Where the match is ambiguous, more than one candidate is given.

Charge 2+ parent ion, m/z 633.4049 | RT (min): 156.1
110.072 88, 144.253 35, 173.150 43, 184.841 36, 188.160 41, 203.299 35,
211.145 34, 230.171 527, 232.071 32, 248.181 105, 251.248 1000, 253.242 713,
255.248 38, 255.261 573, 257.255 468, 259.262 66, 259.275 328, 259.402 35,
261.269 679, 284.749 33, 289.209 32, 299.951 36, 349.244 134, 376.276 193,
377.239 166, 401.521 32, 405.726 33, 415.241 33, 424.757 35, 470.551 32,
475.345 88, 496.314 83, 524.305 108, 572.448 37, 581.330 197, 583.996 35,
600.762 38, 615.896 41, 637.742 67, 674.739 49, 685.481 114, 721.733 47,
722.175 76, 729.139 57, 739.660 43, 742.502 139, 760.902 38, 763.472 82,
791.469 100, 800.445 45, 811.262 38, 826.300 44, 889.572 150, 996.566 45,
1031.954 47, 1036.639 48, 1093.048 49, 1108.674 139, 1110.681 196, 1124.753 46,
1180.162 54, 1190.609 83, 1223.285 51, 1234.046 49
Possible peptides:
1. (+229.16)-FFGPLVK(+229.16) (prob. 0.98)
Mods: a TMT 6/10/11-plex tag on the N-terminus and a TMT 6/10/11-plex tag on K7
Elemental formula: C58[13C]8H102N10[15N]2O12
Calculated monoisotopic mass: 1264.7949 Da
Precursor mass error: +0.3 ppm
Matched intensity: 25%
Bond coverage: 5 of 6
From protein: Dynein heavy chain, axonemal (MGAL_10B085544, A0A8B6FT09)
Measured neutral mass: 1264.795 Da
Interpreted peaks: 376.28 y1 | 475.35 y2 | 685.48 y4 | 742.50 y5 | 889.57 y6 | 377.24 b1 | 524.31 b2 | 581.33 b3 | 791.47 b5 | 349.24 a1 | 496.31 a2 | 763.47 a5 | 230.17 cleaved tag

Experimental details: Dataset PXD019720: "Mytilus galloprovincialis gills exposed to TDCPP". Source species: Mytilus galloprovincialis. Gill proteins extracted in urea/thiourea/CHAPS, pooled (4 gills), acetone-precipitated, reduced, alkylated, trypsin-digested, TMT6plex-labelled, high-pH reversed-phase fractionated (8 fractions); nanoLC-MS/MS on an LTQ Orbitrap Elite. Experimental condition: run type: fraction series; material: gills; mixed conditions: control, solvent control (acetone) and TDCPP 10 µg/L at 7 and 28 days; extract: high pH reversed-phase peptide fraction; fraction: fraction 8. For digestion, trypsin was used. For these measurements the instrument was LTQ Orbitrap Elite.